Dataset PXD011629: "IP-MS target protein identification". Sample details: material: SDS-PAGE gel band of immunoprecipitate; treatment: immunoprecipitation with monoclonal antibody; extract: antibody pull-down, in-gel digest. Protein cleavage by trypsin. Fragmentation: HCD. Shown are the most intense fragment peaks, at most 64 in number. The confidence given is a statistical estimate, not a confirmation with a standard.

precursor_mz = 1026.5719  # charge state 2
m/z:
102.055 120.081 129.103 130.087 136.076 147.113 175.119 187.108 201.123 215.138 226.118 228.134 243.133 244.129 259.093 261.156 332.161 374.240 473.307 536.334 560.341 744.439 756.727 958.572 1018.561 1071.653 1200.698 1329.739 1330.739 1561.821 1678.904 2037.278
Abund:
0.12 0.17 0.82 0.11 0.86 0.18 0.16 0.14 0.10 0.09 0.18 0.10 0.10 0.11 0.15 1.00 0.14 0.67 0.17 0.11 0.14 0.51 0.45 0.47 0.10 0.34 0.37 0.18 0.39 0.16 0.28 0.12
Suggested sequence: RIVLFDTLLEEYSVLNK [near certain, 99%]
Mods: none | Molecular formula: C95H154N22O28 | Monoisotopic mass: 2051.1303 Da | Precursor error: -0.5 ppm | Cleavages seen: 10 of 16 | Precursor neutral mass: 2051.129 Da | Residues whose order the peaks leave open: R1-D6, T7-L8
Matched peaks:
261.156 → y(2)
136.076 → Y immonium
129.103 → y(1)-H2O
374.240 → y(3)
744.439 → b(6)
958.572 → b(8)
1200.698 → b(10)
1071.653 → b(9)
1678.904 → b(14)
147.113 → y(1)
1329.739 → b(11)
473.307 → y(4)
120.081 → F immonium
1561.821 → b(13)-H2O
259.093 → int. EE
560.341 → y(5)
187.108 → int. SV
102.055 → E immonium
536.334 → b(9)^2
244.129 → y(2)-NH3
130.087 → y(1)-NH3
228.134 → int. LN
243.133 → int. LE
215.138 → int. TL